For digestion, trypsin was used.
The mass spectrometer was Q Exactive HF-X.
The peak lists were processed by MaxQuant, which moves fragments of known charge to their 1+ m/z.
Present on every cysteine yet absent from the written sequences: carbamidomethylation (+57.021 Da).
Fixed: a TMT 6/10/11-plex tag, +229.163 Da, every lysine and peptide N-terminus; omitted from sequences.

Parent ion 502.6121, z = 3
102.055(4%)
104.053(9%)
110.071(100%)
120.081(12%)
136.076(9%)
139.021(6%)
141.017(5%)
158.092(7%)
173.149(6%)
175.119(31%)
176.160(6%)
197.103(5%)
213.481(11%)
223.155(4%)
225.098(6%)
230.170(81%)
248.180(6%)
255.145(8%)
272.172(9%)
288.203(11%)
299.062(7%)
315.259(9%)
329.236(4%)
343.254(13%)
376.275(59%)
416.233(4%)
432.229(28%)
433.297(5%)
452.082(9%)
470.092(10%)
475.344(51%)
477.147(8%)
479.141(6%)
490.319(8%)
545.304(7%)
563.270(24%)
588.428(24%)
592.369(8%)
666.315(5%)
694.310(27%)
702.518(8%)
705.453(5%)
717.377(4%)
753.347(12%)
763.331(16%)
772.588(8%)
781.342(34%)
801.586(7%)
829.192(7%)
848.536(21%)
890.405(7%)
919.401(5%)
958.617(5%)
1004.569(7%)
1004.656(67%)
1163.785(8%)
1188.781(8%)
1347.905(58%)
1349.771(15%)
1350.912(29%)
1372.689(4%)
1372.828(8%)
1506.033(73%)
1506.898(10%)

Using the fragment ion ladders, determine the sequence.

The neutral mass is 1504.814 Da for the 3+ precursor at m/z 502.6121.

Take water plus a proton (19.018) as the start and read the y series from the C-terminus:
y1 376.275: +357.257 = K(+229.16)
y2 475.344: +99.069 = V
y3 588.428: +113.084 = L/I
Taking the last y ion from MH+ leaves 917.39 = a gap that this step does not resolve

The b series goes from the N-terminus, and its starting value is a proton (1.007):
b2 432.229: +431.222 = possibly A + M, or D + S, after taking off the terminal +229.16
b3 563.270: +131.041 = M
b4 694.310: +131.040 = M
b5 781.342: +87.032 = S

Between the cleavages of b 781.342 and y 588.428, by the precursor mass: 137.06 = H

So far the sequence reads [431.222 Da]MMSHLVK, with masses in place of the unread parts. Each L may be isoleucine.

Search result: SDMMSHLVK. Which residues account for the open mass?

The gap of 431.222 is (+229.16)-SD, calculated 431.222.
The whole peptide comes to 1504.815 Da, against 1504.814 measured.

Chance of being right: 0.99
Assignments:
  376.275 y_1
  475.344 y_2
  588.428 y_3
  432.229 b_2
  563.270 b_3
  694.310 b_4
  781.342 b_5
  763.331 b_5-H2O
  666.315 a_4
  753.347 a_5
  104.053 imm(M)
  110.071 imm(H)
  230.170 whole tag